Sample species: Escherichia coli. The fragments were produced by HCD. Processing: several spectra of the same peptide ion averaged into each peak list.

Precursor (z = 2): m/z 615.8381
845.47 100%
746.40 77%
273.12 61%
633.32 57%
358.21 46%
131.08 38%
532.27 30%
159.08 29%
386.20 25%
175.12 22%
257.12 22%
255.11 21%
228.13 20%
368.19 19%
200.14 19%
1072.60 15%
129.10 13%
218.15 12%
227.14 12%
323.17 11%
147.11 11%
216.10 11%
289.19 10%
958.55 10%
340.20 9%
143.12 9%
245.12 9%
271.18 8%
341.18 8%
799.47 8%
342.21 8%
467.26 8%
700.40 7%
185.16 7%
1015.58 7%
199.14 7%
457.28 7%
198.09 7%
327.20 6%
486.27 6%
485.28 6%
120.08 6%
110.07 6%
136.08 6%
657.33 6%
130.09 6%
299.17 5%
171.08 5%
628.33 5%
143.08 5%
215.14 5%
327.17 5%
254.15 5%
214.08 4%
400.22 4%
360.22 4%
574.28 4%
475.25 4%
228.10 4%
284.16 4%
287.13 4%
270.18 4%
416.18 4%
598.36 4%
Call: SAGGIVLTGS[Formyl]AAAK, probability 0.99
Modified residues: formylation on S10; Theoretical neutral mass: 1229.6616 Da; Source protein: Co-chaperonin GroES (groES, P0A6F9); Protein's organism: Escherichia coli; Residues the ladder does not order: S1-A2
Fragment ions:
129.10,y1-H2O
130.09,y1-NH3
131.08,a2
143.08,internal AA
147.11,y1
159.08,b2
198.09,b3-H2O
200.14,y2-H2O
215.14,internal LT
216.10,b3
218.15,y2
228.13,internal GGI
245.12,a4
255.11,b4-H2O
270.18,internal GIV
271.18,y3-H2O
273.12,b4
289.19,y3
299.17,internal AGGI
327.20,internal GGIV
342.21,y4-H2O
358.21,a5
360.22,y4
368.19,b5-H2O
386.20,b5
467.26,b6-H2O
475.25,y5
532.27,y6
598.36,b7
633.32,y7
746.40,y8
845.47,y9
958.55,y10
1015.58,y11
1072.60,y12